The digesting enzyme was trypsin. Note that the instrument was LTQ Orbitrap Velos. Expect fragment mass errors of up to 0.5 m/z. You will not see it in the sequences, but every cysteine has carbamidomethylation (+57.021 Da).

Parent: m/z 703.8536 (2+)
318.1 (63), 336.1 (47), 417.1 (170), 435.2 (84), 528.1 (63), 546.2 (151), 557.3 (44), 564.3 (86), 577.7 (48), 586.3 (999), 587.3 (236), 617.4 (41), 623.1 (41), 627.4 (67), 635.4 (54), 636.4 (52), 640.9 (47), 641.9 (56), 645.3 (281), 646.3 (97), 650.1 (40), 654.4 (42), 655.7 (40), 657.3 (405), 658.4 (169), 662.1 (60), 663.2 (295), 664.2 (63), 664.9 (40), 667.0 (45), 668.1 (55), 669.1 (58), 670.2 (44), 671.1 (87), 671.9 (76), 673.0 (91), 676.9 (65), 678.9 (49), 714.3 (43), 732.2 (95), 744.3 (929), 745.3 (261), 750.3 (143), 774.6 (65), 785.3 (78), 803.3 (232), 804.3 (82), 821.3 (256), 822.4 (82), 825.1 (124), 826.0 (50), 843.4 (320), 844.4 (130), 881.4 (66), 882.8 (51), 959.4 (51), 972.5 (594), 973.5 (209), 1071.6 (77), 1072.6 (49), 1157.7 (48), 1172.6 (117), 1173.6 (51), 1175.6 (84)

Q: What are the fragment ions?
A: 586.3 (y6), 657.3 (y7 +A), 744.3 (y8 +S), 843.4 (y9 +V), 972.5 (y10 +E), 1071.6 (y11 +V), 1172.6 (y12 +T), 336.1 (b3 +SM[+15.9949]T), 435.2 (b4 +V), 564.3 (b5 +E), 663.2 (b6 +V), 750.3 (b7 +S), 821.3 (b8 +A), 1175.6 (b12), 318.1 (b3-H2O), 417.1 (b4-H2O), 546.2 (b5-H2O), 645.3 (b6-H2O), 732.2 (b7-H2O), 803.3 (b8-H2O), 635.4 (a6), 587.3 (y6 13C), 646.3 (b6-H2O 13C), 658.4 (y7 13C), 664.2 (b6 13C), 745.3 (y8 13C), 804.3 (b8-H2O 13C), 822.4 (b8 13C), 844.4 (y9 13C), 973.5 (y10 13C), 1072.6 (y11 13C), 1173.6 (y12 13C)

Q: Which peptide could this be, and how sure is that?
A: SM[+15.9949]TVEVSAPSGIGR
Probability: 0.99